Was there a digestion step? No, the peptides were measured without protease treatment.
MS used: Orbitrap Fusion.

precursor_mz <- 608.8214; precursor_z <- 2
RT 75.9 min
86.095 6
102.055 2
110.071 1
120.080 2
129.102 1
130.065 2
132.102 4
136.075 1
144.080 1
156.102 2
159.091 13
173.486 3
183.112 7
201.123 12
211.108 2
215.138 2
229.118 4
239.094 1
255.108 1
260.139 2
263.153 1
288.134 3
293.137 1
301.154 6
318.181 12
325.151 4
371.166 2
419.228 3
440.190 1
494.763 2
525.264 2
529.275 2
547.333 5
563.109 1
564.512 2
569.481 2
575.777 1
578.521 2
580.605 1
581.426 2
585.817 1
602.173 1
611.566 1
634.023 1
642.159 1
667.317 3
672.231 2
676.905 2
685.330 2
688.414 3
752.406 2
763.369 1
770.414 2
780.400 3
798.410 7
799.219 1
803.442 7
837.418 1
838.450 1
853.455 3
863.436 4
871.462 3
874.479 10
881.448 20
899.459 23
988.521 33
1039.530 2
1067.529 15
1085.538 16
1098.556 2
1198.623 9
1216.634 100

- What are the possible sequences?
  EVNADRITWL (almost certain)

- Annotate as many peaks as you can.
  1216.634 = precursor; 988.521 = y8; 899.459 = b8; 881.448 = b8-18; 1085.538 = b9; 1067.529 = b9-18; 159.091 = imm(W); 201.123 = a2; 318.181 = y2; 874.479 = y7; 803.442 = y6; 798.410 = b7; 86.095 = imm(L/I); 325.151 = b3-18; 229.118 = b2; 132.102 = y1; 780.400 = b7-18; 288.134 = internal TW; 419.228 = y3; 688.414 = y5; 667.317 = b6-18; 871.462 = a8; 685.330 = b6; 770.414 = a7; 215.138 = internal IT; 260.139 = internal TW-28; 211.108 = b2-18; 102.055 = a1; 494.763 = y8(2+)